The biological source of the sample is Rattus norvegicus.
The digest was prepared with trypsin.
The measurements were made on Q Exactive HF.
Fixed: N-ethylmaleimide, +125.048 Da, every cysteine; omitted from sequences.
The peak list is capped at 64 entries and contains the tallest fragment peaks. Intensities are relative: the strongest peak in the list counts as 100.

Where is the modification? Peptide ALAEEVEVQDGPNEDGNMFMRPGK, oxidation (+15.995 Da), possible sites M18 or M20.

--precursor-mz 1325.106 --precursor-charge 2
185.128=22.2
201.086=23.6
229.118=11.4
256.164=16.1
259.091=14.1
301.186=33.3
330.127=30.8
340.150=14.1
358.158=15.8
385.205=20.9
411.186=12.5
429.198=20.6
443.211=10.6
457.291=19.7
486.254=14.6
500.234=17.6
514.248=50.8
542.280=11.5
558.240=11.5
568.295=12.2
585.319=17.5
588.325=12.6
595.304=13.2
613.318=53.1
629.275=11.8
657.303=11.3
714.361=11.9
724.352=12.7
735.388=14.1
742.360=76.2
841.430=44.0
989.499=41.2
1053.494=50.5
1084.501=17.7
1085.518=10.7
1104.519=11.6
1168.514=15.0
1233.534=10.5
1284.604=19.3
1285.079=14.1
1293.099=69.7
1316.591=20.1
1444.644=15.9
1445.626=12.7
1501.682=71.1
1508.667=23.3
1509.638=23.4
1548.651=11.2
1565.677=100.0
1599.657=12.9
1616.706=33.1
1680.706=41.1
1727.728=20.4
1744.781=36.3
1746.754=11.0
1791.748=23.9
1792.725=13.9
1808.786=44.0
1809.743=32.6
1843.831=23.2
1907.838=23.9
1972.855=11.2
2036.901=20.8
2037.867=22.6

y5 at 588.325 and y6 at 735.388 will fit M18 but will not fit M20. Answer: M18 (ALAEEVEVQDGPNEDGNM(+15.99)FMRPGK).

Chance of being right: 0.98
Peak labels:
mz,ion
301.186,y3
457.291,y4
588.325,y5
735.388,y6
1053.494,y9
1168.514,y10
1508.667,y13
1565.677,y14
1680.706,y15
1808.786,y16
1907.838,y17
2036.901,y18
185.128,b2
256.164,b3
385.205,b4
514.248,b5
613.318,b6
742.360,b7
841.430,b8
1084.501,b10
989.499,y9-CH4SO
1104.519,y10-CH4SO
1501.682,y14-CH4SO
1548.651,y14-NH3
1616.706,y15-CH4SO
1791.748,y16-NH3
1843.831,y17-CH4SO
595.304,b6-H2O
724.352,b7-H2O
486.254,a5
585.319,a6
714.361,a7
1293.099,parent-CH4SO++
1316.591,parent-NH3++
201.086,AE internal
229.118,EV internal
259.091,EE internal
330.127,AEE internal
340.150,EEV-H2O internal
358.158,EEV internal
429.198,AEEV internal
443.211,LAEE internal